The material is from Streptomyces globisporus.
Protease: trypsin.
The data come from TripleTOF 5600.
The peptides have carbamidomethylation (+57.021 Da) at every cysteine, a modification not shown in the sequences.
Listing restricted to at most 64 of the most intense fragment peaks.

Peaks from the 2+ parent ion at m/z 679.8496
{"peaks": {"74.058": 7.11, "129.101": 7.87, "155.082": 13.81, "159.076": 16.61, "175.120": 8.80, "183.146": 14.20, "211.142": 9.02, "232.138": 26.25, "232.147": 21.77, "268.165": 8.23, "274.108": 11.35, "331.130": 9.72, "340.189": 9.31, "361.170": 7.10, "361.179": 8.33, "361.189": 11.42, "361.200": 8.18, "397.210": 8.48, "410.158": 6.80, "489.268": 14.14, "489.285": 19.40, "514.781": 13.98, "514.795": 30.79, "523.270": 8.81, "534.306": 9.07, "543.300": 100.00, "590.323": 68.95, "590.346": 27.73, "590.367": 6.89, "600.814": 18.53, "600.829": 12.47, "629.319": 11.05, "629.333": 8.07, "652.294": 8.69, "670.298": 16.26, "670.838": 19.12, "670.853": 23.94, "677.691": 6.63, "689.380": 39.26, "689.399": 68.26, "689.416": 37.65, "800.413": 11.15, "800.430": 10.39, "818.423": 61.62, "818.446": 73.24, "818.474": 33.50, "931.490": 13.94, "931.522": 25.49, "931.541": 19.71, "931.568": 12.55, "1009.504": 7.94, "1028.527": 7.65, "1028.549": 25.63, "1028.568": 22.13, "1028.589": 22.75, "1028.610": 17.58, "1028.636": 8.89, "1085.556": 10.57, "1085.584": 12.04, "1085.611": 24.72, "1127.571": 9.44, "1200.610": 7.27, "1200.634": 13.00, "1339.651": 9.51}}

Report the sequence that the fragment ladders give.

With a charge of 2+, the precursor at m/z 679.8496 amounts to 1357.685 Da as a neutral molecule.

Starting from water plus a proton (19.018), the y series reads from the C-terminus:
y1 175.120: +156.102 = R
y2 232.138: +57.018 = G
y3 361.179: +129.041 = E
y4 489.285: +128.106 = K
y5 590.323: +101.038 = T
y6 689.399: +99.076 = V
y7 818.446: +129.047 = E
y8 931.522: +113.076 = L/I
y9 1028.568: +97.046 = P
y10 1085.584: +57.016 = G
y11 1200.610: +115.026 = D
From the last y ion to the intact peptide (MH+): 158.08 = a gap that may be A + S, or G + T (this step gives no order)

With a proton (1.007) as the starting point, the b ladder from the N-terminus reads:
b2 159.076: +158.069 = a gap that may be A + S, or G + T (this step gives no order)
b3 274.108: +115.032 = D
b4 331.130: +57.022 = G
b(n) 670.298: +339.168 = residues left unassigned
b(n) 1127.571: +457.273 = residues left unassigned
From the final b ion to the full peptide (MH+, water subtracted): 213.11 = a gap that may be G + R, or N + V (this step gives no order)

So far the sequence reads <gap 158.069>DGPLEVTKEGR, with masses in place of the unread parts. Any L could be I.

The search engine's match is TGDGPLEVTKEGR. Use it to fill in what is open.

- TG: calculated 158.069, observed 158.069
Its calculated mass is 1357.684 Da, and the precursor gives 1357.685.

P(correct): 0.99
Labelled peaks: int(GP) = 155.082; b2 = 159.076; y1 = 175.120; int(PL) = 211.142; y2 = 232.138; int(GPL) = 268.165; b3 = 274.108; b4 = 331.130; int(PLE) = 340.189; y3 = 361.179; int(GPLE) = 397.210; y4 = 489.285; y9++ = 514.795; y10-H2O++ = 534.306; y10++ = 543.300; y5 = 590.323; y11++ = 600.814; y12++ = 629.319; b7-H2O = 652.294; b7 = 670.298; precursor-H2O++ = 670.838; y6 = 689.399; y7-H2O = 800.430; y7 = 818.446; y8 = 931.522; y9 = 1028.568; y10 = 1085.584; b11 = 1127.571; y11 = 1200.610